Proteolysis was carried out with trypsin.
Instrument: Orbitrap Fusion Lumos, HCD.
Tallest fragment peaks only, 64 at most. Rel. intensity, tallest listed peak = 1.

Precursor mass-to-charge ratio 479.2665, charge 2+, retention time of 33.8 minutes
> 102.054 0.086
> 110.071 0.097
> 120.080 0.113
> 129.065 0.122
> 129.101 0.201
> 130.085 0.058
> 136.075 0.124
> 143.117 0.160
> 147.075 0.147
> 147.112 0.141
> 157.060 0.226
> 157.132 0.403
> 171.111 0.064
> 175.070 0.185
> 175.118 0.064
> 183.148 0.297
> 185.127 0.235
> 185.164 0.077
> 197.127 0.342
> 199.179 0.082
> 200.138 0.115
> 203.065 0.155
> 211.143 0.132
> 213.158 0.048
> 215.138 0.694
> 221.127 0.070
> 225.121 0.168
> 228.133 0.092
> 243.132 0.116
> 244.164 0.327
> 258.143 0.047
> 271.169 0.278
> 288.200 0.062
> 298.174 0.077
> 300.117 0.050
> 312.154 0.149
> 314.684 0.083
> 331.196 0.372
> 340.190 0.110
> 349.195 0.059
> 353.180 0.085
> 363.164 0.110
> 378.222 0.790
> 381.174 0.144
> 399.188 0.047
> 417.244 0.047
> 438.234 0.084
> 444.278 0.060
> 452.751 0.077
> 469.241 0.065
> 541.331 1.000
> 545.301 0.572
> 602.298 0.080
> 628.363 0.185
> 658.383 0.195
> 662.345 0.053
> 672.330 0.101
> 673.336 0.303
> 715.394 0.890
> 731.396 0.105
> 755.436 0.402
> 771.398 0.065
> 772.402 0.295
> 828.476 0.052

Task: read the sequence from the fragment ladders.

Charge 2+ and m/z 479.2665 put the neutral mass of the precursor at 956.518 Da.

In the y series, reading runs from the C-terminus and begins at water plus a proton (19.018):
y1 147.112: +128.094 = K
y2 244.164: +97.052 = P
y3 331.196: +87.032 = S
y4 444.278: +113.082 = L/I
y5 541.331: +97.053 = P
y6 628.363: +87.032 = S
y7 715.394: +87.031 = S
y8 828.476: +113.082 = L/I
Last y ion to MH+: 129.05 = E

Match = ELSSPISPK, mass (calc.) = 956.518 Da. Note that the steps do not separate L from I.

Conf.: 99%
Matched peaks:
- y5, 541.33
- y7, 715.39
- a2, 215.14
- y3, 331.20
- y2, 244.16
- y5(2+), 271.17
- y1-H2O, 129.10
- y6, 628.36
- b2-H2O, 225.12
- b3-H2O, 312.15
- y1, 147.11
- b2, 243.13
- a1, 102.05
- y6(2+), 314.68
- int SPI, 298.17
- y4, 444.28
- y7-H2O(2+), 349.20
- y1-NH3, 130.09
- y8, 828.48
- b4-H2O, 399.19